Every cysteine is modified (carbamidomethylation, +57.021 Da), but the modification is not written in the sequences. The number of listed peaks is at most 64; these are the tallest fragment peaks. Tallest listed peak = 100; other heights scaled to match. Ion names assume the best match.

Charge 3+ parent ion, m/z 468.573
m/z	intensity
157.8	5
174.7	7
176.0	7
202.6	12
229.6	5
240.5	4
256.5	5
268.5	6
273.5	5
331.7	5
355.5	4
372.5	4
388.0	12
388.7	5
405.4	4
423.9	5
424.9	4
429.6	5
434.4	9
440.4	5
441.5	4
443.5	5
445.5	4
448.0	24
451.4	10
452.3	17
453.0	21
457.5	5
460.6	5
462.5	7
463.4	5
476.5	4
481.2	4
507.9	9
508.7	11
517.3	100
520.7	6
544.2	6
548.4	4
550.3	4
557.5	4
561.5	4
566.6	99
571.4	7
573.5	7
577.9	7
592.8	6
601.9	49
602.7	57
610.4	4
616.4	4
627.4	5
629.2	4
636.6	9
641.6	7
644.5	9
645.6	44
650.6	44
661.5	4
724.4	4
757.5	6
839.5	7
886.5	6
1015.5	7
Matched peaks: 661.5 y5; 388.0 y6^2+; 452.3 y7^2+; 566.6 y9^2+; 601.9 y10^2+; 645.6 y11^2+; 507.9 y8-18^2+; 636.6 y11-18^2+
Plausible peptides:
1. NSAVEELAQMRR (very strong, 99%)
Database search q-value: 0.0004 | Protein's organism: Pogona vitticeps | Order not fixed by the main ion series: V4-E5, A8-R12

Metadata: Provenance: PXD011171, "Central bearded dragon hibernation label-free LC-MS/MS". Derived from Pogona vitticeps. Protein cleavage by trypsin. Which instrument? Orbitrap Fusion Lumos. Fragment m/z values are accurate only to about 0.5.